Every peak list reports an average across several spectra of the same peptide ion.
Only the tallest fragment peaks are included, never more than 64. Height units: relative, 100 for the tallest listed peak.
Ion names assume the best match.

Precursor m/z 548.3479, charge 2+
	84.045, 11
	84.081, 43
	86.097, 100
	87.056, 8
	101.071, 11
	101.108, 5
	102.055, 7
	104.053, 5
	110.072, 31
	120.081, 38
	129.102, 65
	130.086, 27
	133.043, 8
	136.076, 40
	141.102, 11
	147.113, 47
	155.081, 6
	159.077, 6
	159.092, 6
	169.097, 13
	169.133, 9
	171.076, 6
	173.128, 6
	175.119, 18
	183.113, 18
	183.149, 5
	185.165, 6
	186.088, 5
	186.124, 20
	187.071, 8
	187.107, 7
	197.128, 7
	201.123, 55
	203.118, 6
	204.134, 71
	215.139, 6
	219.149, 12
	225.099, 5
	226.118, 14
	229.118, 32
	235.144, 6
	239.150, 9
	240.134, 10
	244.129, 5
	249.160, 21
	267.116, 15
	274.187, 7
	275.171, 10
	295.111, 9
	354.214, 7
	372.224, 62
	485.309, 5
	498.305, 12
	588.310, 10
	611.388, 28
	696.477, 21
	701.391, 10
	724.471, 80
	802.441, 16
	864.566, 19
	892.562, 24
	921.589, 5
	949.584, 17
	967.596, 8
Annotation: y1+ (147.113), y2+ (204.134), y3+ (275.171), y4+ (372.224), y5+ (485.309), b4+ (498.305), b5+ (611.388), b6+ (724.471), b8+ (892.562), b9+ (949.584), y1-H2O+ (129.102), y1-NH3+ (130.086), y2-H2O+ (186.124), y2-NH3+ (187.107), y4-H2O+ (354.214), b2-NH3+ (239.150), a6+ (696.477), a8+ (864.566), a9+ (921.589), internal-PA-CO (141.102), internal-PA (169.097), internal-PAG (226.118), E-H2O immonium (84.045), K-NH3 immonium (84.081), L/I immonium (86.097), K immonium (101.108), E immonium (102.055)
Likeliest peptide: VRLEILPAGK
Chance of being right: 99%
PTMs: none
Formula: C50H90N14O13
Calculated monoisotopic mass: 1094.6812 Da
Intensity explained: 61%
Backbone bonds with an ion: 6 of 9
From protein: Tail-specific protease (prc, P23865)
Location: 315-324

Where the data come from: The sample was taken from Escherichia coli. The fragmentation method was HCD.